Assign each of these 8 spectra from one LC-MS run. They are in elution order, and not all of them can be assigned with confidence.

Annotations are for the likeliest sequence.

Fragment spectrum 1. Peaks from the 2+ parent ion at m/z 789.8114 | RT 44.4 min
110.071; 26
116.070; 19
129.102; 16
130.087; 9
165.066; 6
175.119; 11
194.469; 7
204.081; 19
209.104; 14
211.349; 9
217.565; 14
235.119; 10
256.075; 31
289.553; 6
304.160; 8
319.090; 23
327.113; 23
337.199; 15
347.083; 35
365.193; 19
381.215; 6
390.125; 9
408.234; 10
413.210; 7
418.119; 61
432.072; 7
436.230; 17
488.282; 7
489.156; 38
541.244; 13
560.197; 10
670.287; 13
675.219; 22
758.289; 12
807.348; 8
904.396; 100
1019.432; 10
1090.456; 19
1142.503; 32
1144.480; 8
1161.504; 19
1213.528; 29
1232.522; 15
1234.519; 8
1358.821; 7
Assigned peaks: 381.215 (y3+), 541.244 (y4+), 670.287 (y5+), 807.348 (y6+), 904.396 (y7+), 1019.432 (y8+), 1090.456 (y9+), 1161.504 (y10+), 1232.522 (y11+), 347.083 (b2+), 418.119 (b3+), 489.156 (b4+), 560.197 (b5+), 675.219 (b6+), 129.102 (y1-H2O+), 130.087 (y1-NH3+), 1144.480 (y10-NH3+), 319.090 (a2+), 390.125 (a3+), 235.119 (internal-PH), 758.289 (internal-PHEC(cam)YA), 110.071 (Imm-H)
Leading candidate: (+26)-C(cam)C(cam)AAADPHEC(cam)YAK - 90%

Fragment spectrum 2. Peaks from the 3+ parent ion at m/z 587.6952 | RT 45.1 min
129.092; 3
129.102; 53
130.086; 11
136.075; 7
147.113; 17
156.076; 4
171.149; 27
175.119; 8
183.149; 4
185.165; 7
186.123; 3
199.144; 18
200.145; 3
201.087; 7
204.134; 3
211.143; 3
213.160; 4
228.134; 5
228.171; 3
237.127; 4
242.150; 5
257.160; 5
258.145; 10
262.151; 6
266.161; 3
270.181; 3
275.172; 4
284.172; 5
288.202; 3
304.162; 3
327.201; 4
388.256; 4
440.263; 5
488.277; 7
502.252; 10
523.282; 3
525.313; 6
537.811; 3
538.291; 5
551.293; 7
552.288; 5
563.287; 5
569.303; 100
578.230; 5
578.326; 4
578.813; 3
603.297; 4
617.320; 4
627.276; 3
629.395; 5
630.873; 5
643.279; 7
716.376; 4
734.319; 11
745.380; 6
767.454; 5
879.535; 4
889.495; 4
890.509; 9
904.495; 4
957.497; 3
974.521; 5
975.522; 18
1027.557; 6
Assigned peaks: 147.113 (y1+), 275.172 (y2+), 388.256 (y3+), 629.395 (y5+), 879.535 (y7+), 767.454 (y12++), 228.171 (b2+), 630.873 (b10++), 129.102 (y1-H2O+), 130.086 (y1-NH3+), 257.160 (y2-H2O+), 258.145 (y2-NH3+), 211.143 (b2-NH3+)
Leading candidate: KVIEK(cam)VQHIQLLQK - 30%; else KVIE(cam)KVQHIQLLQK - 5%

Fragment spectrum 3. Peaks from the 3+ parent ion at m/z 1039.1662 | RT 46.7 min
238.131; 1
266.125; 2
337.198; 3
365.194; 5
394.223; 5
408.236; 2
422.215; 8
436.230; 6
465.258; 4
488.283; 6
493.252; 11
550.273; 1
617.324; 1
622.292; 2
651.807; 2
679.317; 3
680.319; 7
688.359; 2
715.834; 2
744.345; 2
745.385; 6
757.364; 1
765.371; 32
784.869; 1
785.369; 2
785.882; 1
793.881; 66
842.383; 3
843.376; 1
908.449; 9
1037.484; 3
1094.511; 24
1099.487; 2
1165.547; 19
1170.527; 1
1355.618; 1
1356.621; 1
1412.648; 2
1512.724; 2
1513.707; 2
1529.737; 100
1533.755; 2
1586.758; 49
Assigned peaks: none
Leading candidate: unknown

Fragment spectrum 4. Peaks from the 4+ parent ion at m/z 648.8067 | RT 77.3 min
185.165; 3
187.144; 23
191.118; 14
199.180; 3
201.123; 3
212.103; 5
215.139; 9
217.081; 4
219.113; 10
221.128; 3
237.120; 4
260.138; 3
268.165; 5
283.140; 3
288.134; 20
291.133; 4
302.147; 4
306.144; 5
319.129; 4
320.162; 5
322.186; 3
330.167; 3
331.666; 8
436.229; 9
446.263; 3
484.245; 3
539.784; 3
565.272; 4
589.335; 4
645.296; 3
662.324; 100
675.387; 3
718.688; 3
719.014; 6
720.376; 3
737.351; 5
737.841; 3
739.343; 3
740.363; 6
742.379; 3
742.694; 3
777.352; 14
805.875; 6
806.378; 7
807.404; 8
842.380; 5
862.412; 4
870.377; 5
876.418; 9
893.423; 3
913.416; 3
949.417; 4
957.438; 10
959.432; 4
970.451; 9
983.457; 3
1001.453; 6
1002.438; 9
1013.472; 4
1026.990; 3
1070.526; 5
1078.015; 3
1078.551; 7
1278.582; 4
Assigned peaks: none
Leading candidate: no peptide assigned

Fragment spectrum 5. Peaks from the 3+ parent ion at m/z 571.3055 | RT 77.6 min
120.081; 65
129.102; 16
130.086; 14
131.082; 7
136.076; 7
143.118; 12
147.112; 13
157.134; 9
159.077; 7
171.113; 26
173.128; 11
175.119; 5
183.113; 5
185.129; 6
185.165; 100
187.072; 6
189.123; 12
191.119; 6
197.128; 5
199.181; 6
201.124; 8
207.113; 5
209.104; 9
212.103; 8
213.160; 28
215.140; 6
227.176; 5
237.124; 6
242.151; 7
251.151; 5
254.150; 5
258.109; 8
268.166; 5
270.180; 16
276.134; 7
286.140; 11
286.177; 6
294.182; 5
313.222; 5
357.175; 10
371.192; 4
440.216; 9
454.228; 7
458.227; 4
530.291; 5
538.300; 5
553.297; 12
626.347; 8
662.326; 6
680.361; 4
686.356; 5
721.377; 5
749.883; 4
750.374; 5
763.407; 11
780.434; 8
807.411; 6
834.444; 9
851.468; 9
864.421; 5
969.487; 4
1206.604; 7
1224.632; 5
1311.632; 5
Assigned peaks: none
Leading candidate: unknown

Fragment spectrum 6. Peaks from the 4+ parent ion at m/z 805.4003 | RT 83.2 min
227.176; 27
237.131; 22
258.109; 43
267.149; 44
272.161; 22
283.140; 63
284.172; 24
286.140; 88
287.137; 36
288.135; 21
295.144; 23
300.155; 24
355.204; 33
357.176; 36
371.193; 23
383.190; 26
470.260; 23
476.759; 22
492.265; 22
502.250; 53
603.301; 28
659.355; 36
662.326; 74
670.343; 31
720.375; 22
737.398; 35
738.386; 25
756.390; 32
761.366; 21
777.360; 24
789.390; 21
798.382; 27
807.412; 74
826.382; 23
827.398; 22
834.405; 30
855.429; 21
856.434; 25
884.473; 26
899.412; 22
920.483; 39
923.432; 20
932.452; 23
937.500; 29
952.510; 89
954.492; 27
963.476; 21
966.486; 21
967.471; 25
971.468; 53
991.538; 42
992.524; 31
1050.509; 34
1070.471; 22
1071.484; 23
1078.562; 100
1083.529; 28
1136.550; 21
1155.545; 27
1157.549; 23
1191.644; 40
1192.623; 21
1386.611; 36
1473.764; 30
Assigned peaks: 827.398 (y9+), 1071.484 (y11+), 383.190 (b4+), 856.434 (b19++), 966.486 (b21++)
Leading candidate: EGPVGVPGDPGEAGPIGPKGYRGDEGPPGSEGAR with an M+3 precursor - 30%

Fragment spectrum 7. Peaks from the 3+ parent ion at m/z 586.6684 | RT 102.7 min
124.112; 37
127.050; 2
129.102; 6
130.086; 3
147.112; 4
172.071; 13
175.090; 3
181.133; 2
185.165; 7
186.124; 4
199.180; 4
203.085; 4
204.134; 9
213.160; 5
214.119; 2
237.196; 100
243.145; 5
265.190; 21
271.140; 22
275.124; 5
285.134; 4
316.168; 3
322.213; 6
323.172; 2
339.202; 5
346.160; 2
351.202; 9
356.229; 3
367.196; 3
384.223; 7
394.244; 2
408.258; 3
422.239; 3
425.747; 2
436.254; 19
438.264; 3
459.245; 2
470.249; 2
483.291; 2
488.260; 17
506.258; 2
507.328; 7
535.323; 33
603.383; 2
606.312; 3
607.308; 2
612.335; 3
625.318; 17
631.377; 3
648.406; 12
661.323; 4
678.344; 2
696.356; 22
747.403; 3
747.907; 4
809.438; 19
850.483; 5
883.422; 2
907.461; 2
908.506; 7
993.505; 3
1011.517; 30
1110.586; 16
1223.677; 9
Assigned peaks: none
Leading candidate: not identified

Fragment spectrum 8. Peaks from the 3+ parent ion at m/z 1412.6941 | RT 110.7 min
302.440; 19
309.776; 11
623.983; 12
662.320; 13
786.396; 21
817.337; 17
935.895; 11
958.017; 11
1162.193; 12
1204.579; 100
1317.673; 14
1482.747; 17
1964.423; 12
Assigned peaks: 786.396 (y7+), 1204.579 (y11+), 1317.673 (y12+)
Leading candidate: EFGTNWPVYM(ox)TKPDGTYIVMTVQELLPSSFGPEDLQK with an M+2 precursor - 25%; else EFGTNWPVYMTKPDGTYIVM(ox)TVQELLPSSFGPEDLQK with an M+2 precursor - 25%; else EFGTNW(ox)PVYMTKPDGTYIVMTVQELLPSSFGPEDLQK with an M+2 precursor - 5%

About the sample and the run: Source species: Homo sapiens. Human fingertip amputations were treated with a silicone finger cap with a reservoir from which wound fluid was collected at regular intervals during regeneration. Wound fluid proteomes were profiled by gel-based LC-MS/MS to characterize four clinically defined regeneration phases (coagulation, hypergranulation, proliferation, epithelialization). Each wound fluid sample was separated on a gel and cut into several regions that were measured separately. The sample: material: wound fluid; clinical group: fingertip amputation wound; treatment: silicone finger cap. Enzyme: trypsin. These spectra were measured on Q Exactive HF.